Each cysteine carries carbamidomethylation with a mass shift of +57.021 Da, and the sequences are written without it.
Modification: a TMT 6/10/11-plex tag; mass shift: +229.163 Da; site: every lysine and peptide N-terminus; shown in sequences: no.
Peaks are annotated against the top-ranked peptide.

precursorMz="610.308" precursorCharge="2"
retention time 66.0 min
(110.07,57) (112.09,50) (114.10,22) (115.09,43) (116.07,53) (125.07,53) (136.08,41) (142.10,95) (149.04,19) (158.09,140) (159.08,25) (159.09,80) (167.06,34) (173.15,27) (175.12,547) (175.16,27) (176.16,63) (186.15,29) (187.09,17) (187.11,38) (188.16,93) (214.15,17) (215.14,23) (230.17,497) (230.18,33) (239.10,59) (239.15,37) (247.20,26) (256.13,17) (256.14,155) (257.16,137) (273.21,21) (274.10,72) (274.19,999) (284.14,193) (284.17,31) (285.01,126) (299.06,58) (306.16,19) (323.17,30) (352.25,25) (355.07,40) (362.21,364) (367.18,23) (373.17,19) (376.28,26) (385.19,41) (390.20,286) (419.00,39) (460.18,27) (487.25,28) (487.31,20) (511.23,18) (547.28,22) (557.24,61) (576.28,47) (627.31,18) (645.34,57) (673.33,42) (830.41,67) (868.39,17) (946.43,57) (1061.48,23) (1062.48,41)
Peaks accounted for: y1 +R 175.12, y2 +V 274.19, y5 +TGD 547.28, y7 +PW 830.41, b1 +C 390.20, b2 +P 487.25, b3 +W 673.33, b6 +TGD 946.43, y1-NH3 158.09, y2-NH3 257.16, a1 362.21, a3 645.34, internal TG 159.08, internal PW-CO 256.14, internal TGD 274.10, internal PW 284.14, internal PWT-H2O 367.18, internal TGDV 373.17, internal PWT 385.19, internal WTGD 460.18, internal PWTGD 557.24, immonium R-NH3 112.09, immonium W 159.09, intact tag 230.17
Candidate peptides: {"CPWTGDVR": 0.99}
Molecular formula: C50[13C]4H83N14[15N]O15S
Monoisotopic mass: 1218.6018 Da
Intensity explained: 72%
Bonds covered: 5 of 7
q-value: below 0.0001
Residues whose order the peaks leave open: T4-D6

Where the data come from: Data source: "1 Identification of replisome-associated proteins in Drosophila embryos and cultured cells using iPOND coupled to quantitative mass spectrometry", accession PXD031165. Material from Drosophila melanogaster was analysed. The sample: material: whole embryos; time: 3-5 h after egg laying (post-MZT); extract: iPOND streptavidin pull-down of EdU-labelled nascent chromatin; multiplexed conditions: EdU pulse and thymidine chase replicates. Proteins were digested with trypsin. These are HCD spectra.